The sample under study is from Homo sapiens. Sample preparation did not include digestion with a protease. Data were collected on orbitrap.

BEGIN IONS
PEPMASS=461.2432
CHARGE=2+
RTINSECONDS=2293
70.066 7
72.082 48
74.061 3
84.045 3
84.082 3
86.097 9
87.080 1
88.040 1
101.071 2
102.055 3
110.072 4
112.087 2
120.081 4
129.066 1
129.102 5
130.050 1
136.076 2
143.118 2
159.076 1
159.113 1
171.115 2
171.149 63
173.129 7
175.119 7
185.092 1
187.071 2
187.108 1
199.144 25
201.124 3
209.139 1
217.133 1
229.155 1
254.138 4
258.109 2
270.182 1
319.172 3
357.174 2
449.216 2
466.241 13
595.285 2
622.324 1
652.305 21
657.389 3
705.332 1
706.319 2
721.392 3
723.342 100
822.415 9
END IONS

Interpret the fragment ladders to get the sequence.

The 2+ precursor at m/z 461.2432 corresponds to a neutral mass of 920.472 Da.

y series | from C-terminus | start H2O + H+ (19.018):
y1 175.119: +156.101 = R
y3 319.172: +144.053 = a gap, perhaps G + S
y4 466.241: +147.069 = F
y5 595.285: +129.044 = E
y6 652.305: +57.020 = G
y7 723.342: +71.037 = A
y8 822.415: +99.073 = V
Last y ion to whole peptide (MH+): 99.06 = V

With a proton (1.007) as the starting point, the b ladder from the N-terminus reads:
b2 199.144: +198.137 = a mass that would fit V + V
b3 270.182: +71.038 = A

So far the sequence reads VVAGEF[144.053]R, with masses in place of the unread parts.

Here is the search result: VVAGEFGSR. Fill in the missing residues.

144.053 = GS (calculated 144.053)
Calculated mass 920.472 Da; observed 920.472 Da.

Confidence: 0.99
Ion assignments: 72.082: immonium V, 84.045: immonium E-H2O, 101.071: internal AG-CO, 102.055: immonium E, 112.087: immonium R-NH3, 120.081: immonium F, 129.066: internal AG, 143.118: internal VA-CO, 159.076: internal GE-CO, 171.115: internal VA, 171.149: a2, 175.119: y1, 187.071: internal GE, 199.144: b2, 258.109: internal AGE, 270.182: b3, 319.172: y3, 357.174: internal VAGE, 449.216: y4-NH3, 466.241: y4, 595.285: y5, 652.305: y6, 705.332: y7-H2O, 706.319: y7-NH3, 723.342: y7, 822.415: y8